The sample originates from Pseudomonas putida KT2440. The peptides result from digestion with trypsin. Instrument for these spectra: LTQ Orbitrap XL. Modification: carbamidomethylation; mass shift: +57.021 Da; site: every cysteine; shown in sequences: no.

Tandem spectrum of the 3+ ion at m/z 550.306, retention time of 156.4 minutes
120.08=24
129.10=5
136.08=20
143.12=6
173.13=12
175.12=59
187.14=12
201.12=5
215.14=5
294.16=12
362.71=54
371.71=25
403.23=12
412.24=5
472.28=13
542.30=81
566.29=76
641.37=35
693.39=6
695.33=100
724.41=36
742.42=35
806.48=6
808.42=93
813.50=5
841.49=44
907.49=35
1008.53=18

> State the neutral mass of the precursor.
Evaluating 3 × (m/z − 1.00728) gives 1647.896 Da.

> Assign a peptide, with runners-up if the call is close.
RLGSQVTVIEYLDR (99%)

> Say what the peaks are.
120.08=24 unknown
129.10=5 unknown
136.08=20 Y immonium
143.12=6 unknown
173.13=12 internal-VT-CO
175.12=59 y1
187.14=12 unknown
201.12=5 internal-VT
215.14=5 unknown
294.16=12 unknown
362.71=54 b7-H2O^2
371.71=25 b7^2
403.23=12 y3
412.24=5 b8-H2O^2
472.28=13 unknown
542.30=81 b5
566.29=76 y4
641.37=35 b6
693.39=6 unknown
695.33=100 y5
724.41=36 b7-H2O
742.42=35 b7
806.48=6 unknown
808.42=93 y6
813.50=5 a8
841.49=44 b8
907.49=35 y7
1008.53=18 y8

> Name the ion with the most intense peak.
At m/z 695.33: y5, corresponding to the last 5 residues (EYLDR), charge 1+.

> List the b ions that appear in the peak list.
b5, b6, b7 and b8.

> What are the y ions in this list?
y1, y3, y4, y5, y6, y7 and y8.